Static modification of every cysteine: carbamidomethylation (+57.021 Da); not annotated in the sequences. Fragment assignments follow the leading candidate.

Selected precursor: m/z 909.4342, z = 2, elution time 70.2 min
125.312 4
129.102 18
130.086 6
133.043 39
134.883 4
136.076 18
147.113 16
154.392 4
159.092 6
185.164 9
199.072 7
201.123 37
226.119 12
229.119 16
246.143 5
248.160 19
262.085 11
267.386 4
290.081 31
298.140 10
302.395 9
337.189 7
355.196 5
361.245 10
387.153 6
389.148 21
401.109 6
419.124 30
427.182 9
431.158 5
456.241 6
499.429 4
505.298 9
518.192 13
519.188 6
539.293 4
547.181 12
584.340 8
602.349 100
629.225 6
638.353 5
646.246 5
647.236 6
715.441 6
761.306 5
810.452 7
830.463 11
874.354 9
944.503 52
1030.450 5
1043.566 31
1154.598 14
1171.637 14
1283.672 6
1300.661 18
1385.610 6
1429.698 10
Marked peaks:
y1 +K 147.113
y2 +T 248.160
y3 +I 361.245
y5 +GS 505.298
y6 +P 602.349
y7 +L 715.441
y8 +S(fo) 830.463
y9 +N 944.503
y10 +V 1043.566
y11 +Q 1171.637
y12 +E 1300.661
y13 +E 1429.698
b2 +DI 229.119
b3 +C 389.148
b4 +E 518.192
b5 +E 647.236
b7 +QV 874.354
y1-H2O 129.102
y1-NH3 130.086
y6-H2O 584.340
y11-NH3 1154.598
y12-NH3 1283.672
b5-H2O 629.225
a2 201.123
int. CE-CO 262.085
int. CE 290.081
int. LPGS 355.196
int. EEQ 387.153
int. CEE-H2O 401.109
int. CEE 419.124
int. CEEQ 547.181
imm C(cam) 133.043
Putative IDs: {"DICEEQVNS(fo)LPGSITK": 0.90}
Formula: C75H124N20O30S
Theoretical neutral mass: 1816.8513 Da
Precursor mass error: +1.4 ppm
Cleavages seen: 13 of 15
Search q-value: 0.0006
Measured neutral mass: 1816.854 Da
Order not shown by the fragments: D1-I2, G12-S13

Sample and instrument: Taxon: Homo sapiens. Sample conditions: material: wound fluid; clinical group: fingertip amputation wound; treatment: silicone finger cap. Proteins were digested with trypsin. The mass spectrometer was Q Exactive HF.